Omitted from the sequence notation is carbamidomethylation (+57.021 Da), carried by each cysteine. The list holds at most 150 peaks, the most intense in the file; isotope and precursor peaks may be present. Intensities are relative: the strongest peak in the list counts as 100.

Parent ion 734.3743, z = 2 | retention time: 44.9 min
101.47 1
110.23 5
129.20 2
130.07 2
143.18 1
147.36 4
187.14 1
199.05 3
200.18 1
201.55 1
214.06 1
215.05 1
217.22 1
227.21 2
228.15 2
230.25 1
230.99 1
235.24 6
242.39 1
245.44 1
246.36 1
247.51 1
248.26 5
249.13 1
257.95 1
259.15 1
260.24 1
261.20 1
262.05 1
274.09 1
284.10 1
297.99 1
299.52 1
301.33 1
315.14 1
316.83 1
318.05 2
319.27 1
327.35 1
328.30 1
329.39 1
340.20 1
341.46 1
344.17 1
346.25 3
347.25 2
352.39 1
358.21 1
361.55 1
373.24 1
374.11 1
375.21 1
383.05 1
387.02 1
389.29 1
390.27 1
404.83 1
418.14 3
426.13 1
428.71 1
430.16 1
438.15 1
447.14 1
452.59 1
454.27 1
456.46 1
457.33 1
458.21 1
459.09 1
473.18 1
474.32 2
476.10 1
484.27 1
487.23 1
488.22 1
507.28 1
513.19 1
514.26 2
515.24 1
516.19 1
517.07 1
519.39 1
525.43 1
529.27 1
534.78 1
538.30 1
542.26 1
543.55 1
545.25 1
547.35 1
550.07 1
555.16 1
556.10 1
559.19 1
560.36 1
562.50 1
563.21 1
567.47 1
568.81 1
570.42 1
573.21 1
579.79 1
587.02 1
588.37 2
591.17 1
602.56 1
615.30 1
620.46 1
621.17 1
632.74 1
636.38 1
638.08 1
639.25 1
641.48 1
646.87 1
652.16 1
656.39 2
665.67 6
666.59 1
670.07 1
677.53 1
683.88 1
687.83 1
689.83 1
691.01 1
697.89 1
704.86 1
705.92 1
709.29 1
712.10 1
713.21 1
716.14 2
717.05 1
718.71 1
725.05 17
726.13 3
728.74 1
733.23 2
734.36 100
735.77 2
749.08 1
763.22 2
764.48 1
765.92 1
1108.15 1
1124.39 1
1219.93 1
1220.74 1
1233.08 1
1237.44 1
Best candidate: HPELNISEEGITK via the M+1 peak 65%; HPELN(deam)ISEEGITK 5%; another sequence or form 30%
The extra dalton could be deamidation or an isotope peak.
Observed mass: 1466.734 Da (M+1 peak)
Peak assignments (best match): 129.20 y1-H2O+, 147.36 y1+, 217.22 b2-H2O+, 235.24 b2+, 248.26 y2+, 346.25 b3-H2O+, 418.14 y4+, 547.35 y5+, 563.21 a5+, 656.39 y12-H2O++, 665.67 y12++, 725.05 precursor-H2O++, 763.22 y7+

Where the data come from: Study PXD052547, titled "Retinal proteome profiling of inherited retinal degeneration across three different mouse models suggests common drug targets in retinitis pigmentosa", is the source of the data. Taxon: Mus musculus. Recorded for this sample: material: retina; genotype: RhoP23H/WT heterozygous; health: retinitis pigmentosa model (autosomal dominant). Proteins were proteolysed with trypsin. Note that the data were acquired on Orbitrap Fusion Lumos with HCD fragmentation. Low-resolution MS/MS; allow 0.5 m/z on fragment masses.